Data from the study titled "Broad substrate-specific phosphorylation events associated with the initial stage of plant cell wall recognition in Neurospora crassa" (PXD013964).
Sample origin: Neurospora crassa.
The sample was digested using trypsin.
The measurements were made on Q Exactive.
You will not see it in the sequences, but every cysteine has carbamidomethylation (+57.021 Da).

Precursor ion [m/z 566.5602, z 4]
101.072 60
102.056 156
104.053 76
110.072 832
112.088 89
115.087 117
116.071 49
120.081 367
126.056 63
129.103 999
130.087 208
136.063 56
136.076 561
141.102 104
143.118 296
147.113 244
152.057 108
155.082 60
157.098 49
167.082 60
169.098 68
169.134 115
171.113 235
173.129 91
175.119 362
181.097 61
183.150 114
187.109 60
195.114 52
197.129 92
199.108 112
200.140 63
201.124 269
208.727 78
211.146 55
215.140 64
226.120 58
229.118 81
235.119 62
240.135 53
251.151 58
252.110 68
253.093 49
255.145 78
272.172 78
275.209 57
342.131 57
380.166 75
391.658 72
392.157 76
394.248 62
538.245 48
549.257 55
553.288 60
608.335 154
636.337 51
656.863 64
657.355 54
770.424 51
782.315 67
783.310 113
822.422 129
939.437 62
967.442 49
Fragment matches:
m/z 110.072: Imm-H
m/z 112.088: Imm-R-NH3
m/z 171.113: a2
m/z 175.119: y1
m/z 181.097: b2-H2O
m/z 199.108: b2
m/z 394.248: PPAK internal
m/z 553.288: y5
m/z 608.335: y12^2
m/z 656.863: y13^2
m/z 822.422: y8
Rank 1: TPPVVASTPTPPPAKPTAPSHGR
P(correct): 0.90
Other contenders: none
Theoretical neutral mass: 2262.2121 Da | Share of listed intensity explained: 26% | Backbone bonds with an ion: 6 of 22 | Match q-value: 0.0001 | Taxon: Neurospora crassa | Observed mass: 2262.212 Da | Order taken from the database: T1-P2, P3-T10, P12-K15, P16-A18, P19-G22